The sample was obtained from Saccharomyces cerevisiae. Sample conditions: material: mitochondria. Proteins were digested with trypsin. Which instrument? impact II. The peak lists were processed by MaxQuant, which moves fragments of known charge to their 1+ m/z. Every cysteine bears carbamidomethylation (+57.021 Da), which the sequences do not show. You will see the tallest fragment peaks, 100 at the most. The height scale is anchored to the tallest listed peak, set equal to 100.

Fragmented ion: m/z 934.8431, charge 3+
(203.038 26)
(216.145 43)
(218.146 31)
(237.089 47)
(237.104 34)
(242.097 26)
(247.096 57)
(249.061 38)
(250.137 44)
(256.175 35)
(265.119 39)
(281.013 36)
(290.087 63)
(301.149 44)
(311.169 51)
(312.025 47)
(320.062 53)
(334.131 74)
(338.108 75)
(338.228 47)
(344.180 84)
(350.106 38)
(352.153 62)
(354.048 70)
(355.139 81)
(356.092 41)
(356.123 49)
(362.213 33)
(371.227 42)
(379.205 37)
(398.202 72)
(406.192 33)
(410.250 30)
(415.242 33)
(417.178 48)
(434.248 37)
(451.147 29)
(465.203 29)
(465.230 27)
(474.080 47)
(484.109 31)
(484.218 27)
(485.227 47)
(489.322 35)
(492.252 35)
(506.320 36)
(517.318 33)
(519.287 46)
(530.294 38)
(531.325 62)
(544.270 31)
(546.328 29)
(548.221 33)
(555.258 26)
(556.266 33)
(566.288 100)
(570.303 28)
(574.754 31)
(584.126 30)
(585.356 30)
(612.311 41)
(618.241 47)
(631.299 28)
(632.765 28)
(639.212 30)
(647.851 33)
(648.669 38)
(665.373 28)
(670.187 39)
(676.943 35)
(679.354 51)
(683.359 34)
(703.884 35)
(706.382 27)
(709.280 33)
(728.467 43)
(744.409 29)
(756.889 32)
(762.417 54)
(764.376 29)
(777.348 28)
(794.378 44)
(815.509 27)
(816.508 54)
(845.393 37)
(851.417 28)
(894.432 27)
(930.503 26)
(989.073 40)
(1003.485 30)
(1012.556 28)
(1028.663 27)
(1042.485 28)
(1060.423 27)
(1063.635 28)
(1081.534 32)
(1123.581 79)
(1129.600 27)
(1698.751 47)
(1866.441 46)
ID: TSYITPVPGGVGPMTVAM(ox)LVSNVLLAAK (confidence 80%); else TSYITPVPGGVGPM(ox)TVAMLVSNVLLAAK (confidence 10%)
Protein: C-1-tetrahydrofolate synthase, mitochondrial (MIS1, P09440); Protein's organism: Saccharomyces cerevisiae; Precursor neutral mass: 2801.507 Da
Assigned peaks (first sequence):
y2: 218.15
y7: 728.47
y8: 815.51
b3: 352.15
b4: 465.23
b5: 566.29
b7: 762.42
b12: 1129.60
y21-NH3^2+: 1012.56
b7-H2O: 744.41